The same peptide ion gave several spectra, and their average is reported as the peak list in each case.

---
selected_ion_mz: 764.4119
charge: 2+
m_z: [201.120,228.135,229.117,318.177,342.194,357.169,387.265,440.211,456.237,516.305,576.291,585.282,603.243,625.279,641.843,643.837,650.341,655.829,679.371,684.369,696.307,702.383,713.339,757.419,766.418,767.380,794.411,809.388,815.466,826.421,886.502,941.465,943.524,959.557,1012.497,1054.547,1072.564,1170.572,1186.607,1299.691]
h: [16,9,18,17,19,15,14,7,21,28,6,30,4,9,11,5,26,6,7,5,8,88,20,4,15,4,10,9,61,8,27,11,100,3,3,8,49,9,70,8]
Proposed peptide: DIINEGALWELVR
Posterior probability: 99%
Alternatives: -
Mods: none
Share of listed intensity explained: 86%
Bonds covered: 9 of 12
Residues the ladder does not order: D1-I2, L11-R13
Fragment annotation: 201.120 [a2], 228.135 [int. IN], 229.117 [b2], 342.194 [b3], 357.169 [int. INE], 387.265 [y3], 456.237 [b4], 516.305 [y4], 585.282 [b5], 625.279 [b6-NH3], 641.843 [y11-NH3^2], 650.341 [y11^2], 684.369 [y5-H2O], 696.307 [b7-NH3], 702.383 [y5], 713.339 [b7], 809.388 [b8-NH3], 815.466 [y6], 826.421 [b8], 886.502 [y7], 943.524 [y8], 1012.497 [b9], 1054.547 [y9-H2O], 1072.564 [y9], 1186.607 [y10], 1299.691 [y11]

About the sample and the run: The sample was sourced from Zea mays. Fragment ions were generated by CID.